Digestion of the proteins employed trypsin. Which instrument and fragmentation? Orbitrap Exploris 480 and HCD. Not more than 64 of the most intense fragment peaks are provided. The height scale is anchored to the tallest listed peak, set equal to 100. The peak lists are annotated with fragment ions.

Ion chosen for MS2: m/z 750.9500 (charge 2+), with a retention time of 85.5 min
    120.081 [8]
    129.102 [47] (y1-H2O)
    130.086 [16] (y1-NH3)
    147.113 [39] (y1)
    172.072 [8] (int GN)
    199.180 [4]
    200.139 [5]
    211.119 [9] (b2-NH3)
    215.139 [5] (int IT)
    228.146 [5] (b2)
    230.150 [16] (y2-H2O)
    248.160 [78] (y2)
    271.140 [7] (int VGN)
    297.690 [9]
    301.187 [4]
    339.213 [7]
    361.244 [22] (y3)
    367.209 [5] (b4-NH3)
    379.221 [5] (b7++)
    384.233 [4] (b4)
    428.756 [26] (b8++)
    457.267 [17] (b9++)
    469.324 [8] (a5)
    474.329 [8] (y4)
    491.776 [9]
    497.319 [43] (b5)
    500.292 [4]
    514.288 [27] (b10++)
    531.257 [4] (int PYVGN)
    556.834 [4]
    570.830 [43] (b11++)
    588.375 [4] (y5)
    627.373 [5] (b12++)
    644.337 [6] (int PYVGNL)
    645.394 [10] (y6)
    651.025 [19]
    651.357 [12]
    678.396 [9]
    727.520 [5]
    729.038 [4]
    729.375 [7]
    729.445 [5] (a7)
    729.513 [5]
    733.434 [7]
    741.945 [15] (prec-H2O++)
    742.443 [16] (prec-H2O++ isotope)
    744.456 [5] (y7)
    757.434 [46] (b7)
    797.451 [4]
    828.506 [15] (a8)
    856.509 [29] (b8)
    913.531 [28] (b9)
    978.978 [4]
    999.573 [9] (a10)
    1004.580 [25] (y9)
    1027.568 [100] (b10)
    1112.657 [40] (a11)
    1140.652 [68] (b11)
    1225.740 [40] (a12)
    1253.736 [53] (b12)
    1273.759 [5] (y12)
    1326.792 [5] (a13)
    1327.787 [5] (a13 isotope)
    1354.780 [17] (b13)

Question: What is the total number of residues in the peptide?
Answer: A total of 14 residues.

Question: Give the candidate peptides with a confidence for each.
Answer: ARGVLPYVGNLITK (prob. 99%)

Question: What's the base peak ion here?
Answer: m/z 1027.568 is labelled b10, which refers to the first 10 residues (ARGVLPYVGN), charge 1+.